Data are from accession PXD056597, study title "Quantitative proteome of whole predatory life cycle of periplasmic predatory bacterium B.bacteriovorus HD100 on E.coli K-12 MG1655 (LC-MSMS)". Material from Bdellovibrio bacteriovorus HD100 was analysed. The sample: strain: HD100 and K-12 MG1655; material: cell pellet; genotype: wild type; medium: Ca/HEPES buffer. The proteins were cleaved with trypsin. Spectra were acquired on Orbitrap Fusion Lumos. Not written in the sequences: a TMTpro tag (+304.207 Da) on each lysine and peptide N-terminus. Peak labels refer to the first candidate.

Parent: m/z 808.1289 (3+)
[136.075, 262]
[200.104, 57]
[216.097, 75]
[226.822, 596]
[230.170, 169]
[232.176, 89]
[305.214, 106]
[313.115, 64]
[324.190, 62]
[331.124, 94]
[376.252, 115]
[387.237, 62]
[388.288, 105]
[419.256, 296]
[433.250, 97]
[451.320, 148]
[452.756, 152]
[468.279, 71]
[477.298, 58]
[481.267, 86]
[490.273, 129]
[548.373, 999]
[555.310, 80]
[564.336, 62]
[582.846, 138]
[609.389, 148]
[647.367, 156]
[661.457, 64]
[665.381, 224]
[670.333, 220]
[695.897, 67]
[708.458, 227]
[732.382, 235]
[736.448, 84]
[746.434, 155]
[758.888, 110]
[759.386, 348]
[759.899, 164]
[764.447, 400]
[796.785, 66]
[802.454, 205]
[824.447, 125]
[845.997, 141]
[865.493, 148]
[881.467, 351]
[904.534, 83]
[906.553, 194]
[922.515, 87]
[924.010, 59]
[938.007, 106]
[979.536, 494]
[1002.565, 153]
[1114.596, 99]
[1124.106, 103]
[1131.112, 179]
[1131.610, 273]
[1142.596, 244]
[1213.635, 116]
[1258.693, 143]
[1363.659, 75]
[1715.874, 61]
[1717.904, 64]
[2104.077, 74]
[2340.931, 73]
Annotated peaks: 451.320 -> y(1) +K, 548.373 -> y(2) +P, 661.457 -> y(3) +I, 904.534 -> y(5) +EN, 1258.693 -> y(8) +PEQ, 845.997 -> y(9)^2 +K, 1002.565 -> y(12)^2 +PTD, 419.256 -> b(1) +N, 732.382 -> b(4) +PTD, 582.846 -> b(5)^2 +K, 695.897 -> b(7)^2 +PE, 824.447 -> b(9)^2 +QE, 881.467 -> b(10)^2 +N, 938.007 -> b(11)^2 +I, 802.454 -> p-NH3^3, 746.434 -> int PTDK, 305.214 -> intact tag
Sequence: NPTDKPEQENIPK (99%)
Modified residues: only the fixed ones
Calculated monoisotopic mass: 2421.3685 Da
Mass error: -1.5 ppm
Bond coverage: 9 of 12
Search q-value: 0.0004
Source protein: Uncharacterized protein (Bd2293, Q6MKT9)
Protein positions: 127-139
Taxon: Bdellovibrio bacteriovorus
Order not fixed by the main ion series: P2-D4, P6-E7